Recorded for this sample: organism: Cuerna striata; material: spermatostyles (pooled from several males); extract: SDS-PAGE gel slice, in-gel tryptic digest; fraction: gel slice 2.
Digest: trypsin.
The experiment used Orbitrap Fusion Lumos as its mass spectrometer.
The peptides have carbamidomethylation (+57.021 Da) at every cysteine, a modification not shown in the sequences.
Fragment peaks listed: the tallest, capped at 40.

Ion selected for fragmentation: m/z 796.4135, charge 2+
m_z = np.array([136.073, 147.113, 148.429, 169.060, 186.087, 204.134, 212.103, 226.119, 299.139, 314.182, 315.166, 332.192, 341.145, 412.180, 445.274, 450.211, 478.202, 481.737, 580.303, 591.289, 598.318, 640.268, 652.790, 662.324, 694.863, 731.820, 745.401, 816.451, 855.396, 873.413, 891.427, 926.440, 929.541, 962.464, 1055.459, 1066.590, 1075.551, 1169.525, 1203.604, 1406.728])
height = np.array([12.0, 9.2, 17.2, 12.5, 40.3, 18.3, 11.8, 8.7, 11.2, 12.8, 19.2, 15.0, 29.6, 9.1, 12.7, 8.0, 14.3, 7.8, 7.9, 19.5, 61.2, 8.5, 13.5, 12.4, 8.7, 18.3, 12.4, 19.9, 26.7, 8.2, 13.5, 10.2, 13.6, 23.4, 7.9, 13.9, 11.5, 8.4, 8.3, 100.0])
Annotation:
y1 +K 147.11
y2 +G 204.13
y3 +Q 332.19
y4 +L 445.27
y8 816.45
y9 +L 929.54
y10 +H 1066.59
y14 1406.73
b2 +GQ 186.09
y3-H2O 314.18
y3-NH3 315.17
b2-NH3 169.06
internal QP 226.12
internal PGAD 341.15
internal PGADH 478.20
internal PGADHL 591.29
Ranking:
1. GQPGADHLATQALQGK | 0.99
Elemental formula: C67H110N22O23
Backbone bonds with an ion: 8 of 15
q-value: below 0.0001
Observed mass: 1590.812 Da
Order not fixed by the main ion series: G1-Q2, P3-D6, A9-A12